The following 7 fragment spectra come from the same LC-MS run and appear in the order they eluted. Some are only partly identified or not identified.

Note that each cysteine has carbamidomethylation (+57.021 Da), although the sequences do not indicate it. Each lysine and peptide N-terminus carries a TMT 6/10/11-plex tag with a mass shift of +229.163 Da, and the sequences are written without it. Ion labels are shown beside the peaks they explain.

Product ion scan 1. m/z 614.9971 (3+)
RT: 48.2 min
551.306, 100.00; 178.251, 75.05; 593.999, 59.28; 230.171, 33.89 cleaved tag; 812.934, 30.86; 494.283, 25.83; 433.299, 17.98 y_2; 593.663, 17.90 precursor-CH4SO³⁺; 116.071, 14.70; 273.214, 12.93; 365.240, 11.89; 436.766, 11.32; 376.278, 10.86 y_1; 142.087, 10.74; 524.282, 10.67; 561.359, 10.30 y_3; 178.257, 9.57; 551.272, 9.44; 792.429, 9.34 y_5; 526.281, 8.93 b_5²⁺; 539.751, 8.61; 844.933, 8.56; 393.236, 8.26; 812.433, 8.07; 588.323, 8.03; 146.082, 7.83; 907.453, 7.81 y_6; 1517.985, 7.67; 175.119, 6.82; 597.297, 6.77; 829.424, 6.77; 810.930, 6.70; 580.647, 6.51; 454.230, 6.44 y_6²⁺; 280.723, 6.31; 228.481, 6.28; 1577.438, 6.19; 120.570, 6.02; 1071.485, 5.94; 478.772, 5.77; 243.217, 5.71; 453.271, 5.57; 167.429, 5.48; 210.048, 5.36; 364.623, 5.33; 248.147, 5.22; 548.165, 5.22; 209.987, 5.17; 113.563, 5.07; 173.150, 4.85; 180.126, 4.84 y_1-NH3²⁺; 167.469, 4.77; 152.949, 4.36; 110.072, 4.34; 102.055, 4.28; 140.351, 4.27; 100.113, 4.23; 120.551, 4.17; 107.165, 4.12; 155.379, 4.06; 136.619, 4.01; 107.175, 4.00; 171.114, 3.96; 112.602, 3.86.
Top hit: KM[Oxidation]SDDACQGK
Probability correct: 60%
Lower-ranked matches: something else 40%

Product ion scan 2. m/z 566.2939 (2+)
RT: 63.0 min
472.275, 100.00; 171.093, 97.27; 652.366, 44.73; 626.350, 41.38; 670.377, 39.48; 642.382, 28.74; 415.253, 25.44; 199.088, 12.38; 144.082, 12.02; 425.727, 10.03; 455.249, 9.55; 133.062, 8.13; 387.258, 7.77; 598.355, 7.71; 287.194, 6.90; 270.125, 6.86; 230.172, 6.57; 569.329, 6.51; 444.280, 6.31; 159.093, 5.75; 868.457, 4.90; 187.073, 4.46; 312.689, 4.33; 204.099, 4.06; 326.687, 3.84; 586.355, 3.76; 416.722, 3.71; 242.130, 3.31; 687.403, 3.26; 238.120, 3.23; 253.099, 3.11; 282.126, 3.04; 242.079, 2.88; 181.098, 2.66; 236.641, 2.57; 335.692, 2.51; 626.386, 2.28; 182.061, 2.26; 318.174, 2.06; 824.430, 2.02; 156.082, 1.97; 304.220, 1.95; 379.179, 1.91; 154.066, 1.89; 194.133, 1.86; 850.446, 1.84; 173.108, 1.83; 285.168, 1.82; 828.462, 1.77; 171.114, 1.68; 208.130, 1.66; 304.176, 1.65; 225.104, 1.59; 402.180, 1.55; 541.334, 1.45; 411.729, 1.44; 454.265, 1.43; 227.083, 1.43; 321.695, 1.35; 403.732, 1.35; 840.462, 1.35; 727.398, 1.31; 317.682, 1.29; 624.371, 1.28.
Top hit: none found

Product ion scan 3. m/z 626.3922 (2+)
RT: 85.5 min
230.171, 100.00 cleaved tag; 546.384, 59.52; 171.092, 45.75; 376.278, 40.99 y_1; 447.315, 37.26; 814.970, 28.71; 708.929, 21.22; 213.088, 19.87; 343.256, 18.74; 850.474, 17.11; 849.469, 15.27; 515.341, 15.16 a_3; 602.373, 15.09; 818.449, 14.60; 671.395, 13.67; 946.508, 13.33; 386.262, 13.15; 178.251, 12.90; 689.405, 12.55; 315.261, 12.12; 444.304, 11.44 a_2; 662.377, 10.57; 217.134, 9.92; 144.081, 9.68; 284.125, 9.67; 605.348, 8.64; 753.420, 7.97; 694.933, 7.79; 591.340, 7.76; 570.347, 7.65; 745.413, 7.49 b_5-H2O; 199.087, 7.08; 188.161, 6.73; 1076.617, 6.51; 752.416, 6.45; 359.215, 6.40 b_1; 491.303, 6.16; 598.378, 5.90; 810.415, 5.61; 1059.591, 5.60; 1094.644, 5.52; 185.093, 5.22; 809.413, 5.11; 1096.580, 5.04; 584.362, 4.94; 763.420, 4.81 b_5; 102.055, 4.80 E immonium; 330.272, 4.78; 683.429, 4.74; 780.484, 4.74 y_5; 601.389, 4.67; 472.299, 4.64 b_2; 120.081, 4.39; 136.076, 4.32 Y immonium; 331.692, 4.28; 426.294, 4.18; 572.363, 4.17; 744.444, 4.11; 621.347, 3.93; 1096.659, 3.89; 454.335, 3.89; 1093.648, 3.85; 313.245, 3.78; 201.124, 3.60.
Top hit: ELAGYLK
Probability correct: 40%
Lower-ranked matches: something else 60%

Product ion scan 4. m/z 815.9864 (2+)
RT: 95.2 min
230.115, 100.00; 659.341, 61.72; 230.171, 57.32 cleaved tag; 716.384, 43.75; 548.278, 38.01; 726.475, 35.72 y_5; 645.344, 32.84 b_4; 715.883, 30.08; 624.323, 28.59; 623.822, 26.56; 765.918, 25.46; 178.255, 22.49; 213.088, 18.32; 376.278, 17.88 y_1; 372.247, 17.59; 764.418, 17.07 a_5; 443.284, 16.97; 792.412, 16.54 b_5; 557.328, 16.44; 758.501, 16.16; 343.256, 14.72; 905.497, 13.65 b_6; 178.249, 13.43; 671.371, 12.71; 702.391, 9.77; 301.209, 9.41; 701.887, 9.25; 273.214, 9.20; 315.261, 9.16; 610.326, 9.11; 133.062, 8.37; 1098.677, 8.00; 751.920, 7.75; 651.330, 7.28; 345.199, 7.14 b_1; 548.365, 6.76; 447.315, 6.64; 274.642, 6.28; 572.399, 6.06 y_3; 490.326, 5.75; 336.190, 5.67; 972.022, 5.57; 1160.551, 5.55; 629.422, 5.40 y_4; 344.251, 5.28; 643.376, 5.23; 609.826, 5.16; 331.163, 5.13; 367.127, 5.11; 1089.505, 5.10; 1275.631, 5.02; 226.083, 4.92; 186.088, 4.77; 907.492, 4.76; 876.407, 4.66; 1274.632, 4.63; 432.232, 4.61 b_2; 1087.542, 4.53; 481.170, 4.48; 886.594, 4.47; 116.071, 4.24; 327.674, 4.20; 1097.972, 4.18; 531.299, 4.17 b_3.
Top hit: DSVNFLPGPVK
Probability correct: 99%

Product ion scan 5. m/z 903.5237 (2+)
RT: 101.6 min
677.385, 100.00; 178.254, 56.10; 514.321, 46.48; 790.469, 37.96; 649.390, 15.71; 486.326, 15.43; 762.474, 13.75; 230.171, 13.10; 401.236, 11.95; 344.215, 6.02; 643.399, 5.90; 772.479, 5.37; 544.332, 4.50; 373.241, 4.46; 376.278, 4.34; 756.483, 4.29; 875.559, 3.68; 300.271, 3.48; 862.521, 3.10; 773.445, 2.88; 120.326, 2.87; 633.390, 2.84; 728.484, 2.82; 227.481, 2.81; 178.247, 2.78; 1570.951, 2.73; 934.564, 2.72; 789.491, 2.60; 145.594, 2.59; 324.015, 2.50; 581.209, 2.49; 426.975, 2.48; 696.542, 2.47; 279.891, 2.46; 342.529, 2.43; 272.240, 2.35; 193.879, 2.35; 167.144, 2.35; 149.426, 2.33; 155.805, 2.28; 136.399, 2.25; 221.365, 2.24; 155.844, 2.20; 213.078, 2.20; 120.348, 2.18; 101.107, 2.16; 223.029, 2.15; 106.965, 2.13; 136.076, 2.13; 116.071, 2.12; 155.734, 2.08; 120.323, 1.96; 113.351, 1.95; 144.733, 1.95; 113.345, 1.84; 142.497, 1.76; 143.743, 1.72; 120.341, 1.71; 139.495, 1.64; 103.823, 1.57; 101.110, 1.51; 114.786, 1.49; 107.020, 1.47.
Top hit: no peptide assigned

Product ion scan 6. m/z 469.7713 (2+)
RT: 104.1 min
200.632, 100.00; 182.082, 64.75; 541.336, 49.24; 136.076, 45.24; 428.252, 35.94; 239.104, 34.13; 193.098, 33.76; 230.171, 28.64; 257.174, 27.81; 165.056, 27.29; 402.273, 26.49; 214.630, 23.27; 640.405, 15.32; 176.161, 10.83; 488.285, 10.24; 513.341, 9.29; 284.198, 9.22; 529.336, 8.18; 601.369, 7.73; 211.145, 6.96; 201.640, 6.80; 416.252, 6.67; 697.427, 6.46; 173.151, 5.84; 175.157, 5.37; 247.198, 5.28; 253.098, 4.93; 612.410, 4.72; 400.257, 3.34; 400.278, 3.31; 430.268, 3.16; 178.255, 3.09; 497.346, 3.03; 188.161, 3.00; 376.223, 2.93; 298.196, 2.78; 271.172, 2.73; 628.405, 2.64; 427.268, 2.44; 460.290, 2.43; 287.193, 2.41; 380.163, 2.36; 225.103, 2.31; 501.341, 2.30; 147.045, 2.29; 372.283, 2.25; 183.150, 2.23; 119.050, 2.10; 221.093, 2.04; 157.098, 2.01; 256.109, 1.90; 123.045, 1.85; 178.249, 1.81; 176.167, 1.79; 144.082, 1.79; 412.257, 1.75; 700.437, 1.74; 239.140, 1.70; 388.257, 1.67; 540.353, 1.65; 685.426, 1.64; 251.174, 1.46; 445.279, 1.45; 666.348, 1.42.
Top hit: unknown

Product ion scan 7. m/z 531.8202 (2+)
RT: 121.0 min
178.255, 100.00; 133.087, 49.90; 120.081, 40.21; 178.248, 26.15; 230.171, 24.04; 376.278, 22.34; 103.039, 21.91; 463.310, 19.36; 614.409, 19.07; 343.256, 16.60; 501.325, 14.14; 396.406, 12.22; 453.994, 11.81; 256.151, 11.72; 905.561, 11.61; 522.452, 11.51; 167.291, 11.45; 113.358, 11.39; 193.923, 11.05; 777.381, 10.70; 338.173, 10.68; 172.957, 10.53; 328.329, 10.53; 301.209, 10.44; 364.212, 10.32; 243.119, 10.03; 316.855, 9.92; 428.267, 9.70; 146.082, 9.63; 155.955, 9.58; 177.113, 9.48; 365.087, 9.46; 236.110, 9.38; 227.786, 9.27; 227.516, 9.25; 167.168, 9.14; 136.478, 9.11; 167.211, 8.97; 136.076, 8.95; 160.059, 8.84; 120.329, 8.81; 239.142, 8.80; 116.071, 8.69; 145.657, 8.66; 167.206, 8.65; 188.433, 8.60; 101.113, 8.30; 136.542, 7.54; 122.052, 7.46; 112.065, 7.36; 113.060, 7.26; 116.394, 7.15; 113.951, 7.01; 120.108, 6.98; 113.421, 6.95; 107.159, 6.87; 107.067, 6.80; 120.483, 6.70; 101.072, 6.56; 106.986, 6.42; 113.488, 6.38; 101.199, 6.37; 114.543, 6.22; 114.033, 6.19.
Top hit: unidentified

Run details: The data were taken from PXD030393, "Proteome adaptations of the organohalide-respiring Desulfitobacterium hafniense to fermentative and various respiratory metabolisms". The sample was obtained from Desulfitobacterium hafniense DCB-2. Sample details: strain: DCB-2; material: cells; extract: OFF-Gel peptide fraction; fraction: 06. Cleaved with trypsin. Measured on Orbitrap Fusion Lumos (HCD).